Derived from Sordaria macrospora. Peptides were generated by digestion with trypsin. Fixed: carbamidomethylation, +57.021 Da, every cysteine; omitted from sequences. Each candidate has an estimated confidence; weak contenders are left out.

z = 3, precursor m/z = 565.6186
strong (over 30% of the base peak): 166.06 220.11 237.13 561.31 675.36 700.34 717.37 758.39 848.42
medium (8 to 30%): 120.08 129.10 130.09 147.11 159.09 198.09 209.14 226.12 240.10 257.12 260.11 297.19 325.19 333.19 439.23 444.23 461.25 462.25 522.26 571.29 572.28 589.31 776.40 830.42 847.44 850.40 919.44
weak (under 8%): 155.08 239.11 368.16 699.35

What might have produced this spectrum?
VHPGAVNTAMQQQWK [99%]

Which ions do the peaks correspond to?
m/z 147.11: y1
m/z 333.19: y2
m/z 461.25: y3
m/z 589.31: y4
m/z 717.37: y5
m/z 848.42: y6
m/z 919.44: y7
m/z 237.13: b2
m/z 462.25: b5
m/z 561.31: b6
m/z 675.36: b7
m/z 776.40: b8
m/z 847.44: b9
m/z 129.10: y1-H2O
m/z 130.09: y1-NH3
m/z 572.28: y4-NH3
m/z 700.34: y5-NH3
m/z 758.39: b8-H2O
m/z 830.42: b9-NH3
m/z 209.14: a2
m/z 155.08: internal PG
m/z 226.12: internal PGA
m/z 257.12: internal QQ
m/z 260.11: internal MQ
m/z 325.19: internal PGAV
m/z 439.23: internal PGAVN
m/z 159.09: Imm-W

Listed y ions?
y1, y2, y3, y4, y5, y6 and y7.

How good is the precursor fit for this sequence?
Taking 565.6192 as the calculated m/z, the error equals -1.1 ppm.